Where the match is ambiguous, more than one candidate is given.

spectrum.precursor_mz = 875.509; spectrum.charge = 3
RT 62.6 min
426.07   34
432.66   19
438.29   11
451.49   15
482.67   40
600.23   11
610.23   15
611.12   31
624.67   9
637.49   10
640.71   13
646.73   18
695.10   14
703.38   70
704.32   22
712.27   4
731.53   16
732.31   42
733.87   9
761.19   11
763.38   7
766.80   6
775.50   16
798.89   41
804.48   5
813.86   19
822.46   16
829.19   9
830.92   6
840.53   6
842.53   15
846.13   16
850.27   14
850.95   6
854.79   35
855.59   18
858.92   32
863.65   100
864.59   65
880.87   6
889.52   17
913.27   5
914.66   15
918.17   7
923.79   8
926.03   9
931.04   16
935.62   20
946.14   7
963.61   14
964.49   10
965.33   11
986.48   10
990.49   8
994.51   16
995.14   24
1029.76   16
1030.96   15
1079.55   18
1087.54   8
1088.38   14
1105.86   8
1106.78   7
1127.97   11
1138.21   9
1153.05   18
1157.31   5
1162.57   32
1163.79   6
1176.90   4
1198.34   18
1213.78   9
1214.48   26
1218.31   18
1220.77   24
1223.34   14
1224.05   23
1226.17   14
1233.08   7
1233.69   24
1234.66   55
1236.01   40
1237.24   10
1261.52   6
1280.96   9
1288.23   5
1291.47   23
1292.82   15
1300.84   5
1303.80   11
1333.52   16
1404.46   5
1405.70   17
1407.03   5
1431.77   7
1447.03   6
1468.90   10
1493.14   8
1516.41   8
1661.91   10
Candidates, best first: {"(+304.21)-K(+304.21)IIAEGANGPTTPEADK(+304.21)": "99%"}
Modified residues: a TMTpro tag on the N-terminus, a TMTpro tag on K1 and a TMTpro tag on K17; Calculated mass: 2623.5003 Da; Intensity explained: 33%; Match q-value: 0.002; Measured neutral mass: 2623.505 Da; Cleavage: one end was not made by the enzyme; Residues the ladder does not order: K1-I2, A4-E5, P10-T11, P13-E14, A15-D16
Identified fragments:
426.07 b2^2
451.49 y1
482.67 b3^2 or y6^2
610.23 y9^2
611.12 b6^2
637.49 y3
646.73 b7^2
731.53 y12^2
732.31 b9^2
830.92 b11^2
863.65 y5
864.59 y5 13C
935.62 a3 or y16-H2O^2
963.61 b3
994.51 b14^2
1087.54 b16^2
1162.57 y8
1220.77 b6
1333.52 y10
1405.70 b8
1661.91 y14

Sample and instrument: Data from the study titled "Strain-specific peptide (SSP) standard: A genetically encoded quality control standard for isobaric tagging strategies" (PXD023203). Organism of origin: Mus musculus. Sample details: material: liver; mixed channels: liver from 8 mouse strains (129S1/SvImJ, A/J, C57BL/6J, CAST/EiJ, NOD/ShiLtJ, NZO/HlLtJ, PWK/PhJ, WSB/EiJ). The protease used was trypsin. These are CID spectra acquired on Orbitrap Eclipse. The fragment scans are low resolution (about ±0.5 m/z).